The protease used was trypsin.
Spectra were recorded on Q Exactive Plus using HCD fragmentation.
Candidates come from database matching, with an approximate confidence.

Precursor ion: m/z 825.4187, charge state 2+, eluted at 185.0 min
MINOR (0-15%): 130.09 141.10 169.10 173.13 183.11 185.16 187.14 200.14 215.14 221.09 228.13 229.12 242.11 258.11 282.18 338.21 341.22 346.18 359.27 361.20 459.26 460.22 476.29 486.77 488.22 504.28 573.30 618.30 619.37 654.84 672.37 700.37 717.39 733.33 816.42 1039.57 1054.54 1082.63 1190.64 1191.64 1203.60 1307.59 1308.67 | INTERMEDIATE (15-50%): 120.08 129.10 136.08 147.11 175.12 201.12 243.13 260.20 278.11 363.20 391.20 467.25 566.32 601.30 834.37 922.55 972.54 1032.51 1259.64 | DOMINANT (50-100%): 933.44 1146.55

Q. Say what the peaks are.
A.
immonium Y	136.08
internal VT-CO	173.13
y1	175.12
internal VT-H2O	183.11
internal LN-CO	200.14
internal VT	201.12
b2	221.09
internal LN	228.13
internal EQ	258.11
b3	278.11
internal LLN	341.22
y2	361.20
a4	363.20
b4	391.20
a5	476.29
b5	504.28
b6-NH3	601.30
y4	618.30
b7-NH3	700.37
b7	717.39
y5	733.33
y6	834.37
y7	933.44
y8	1032.51
y9	1146.55
y10	1259.64

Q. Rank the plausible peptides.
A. YGGLLNVVTDEQWR
Probability correct: 99%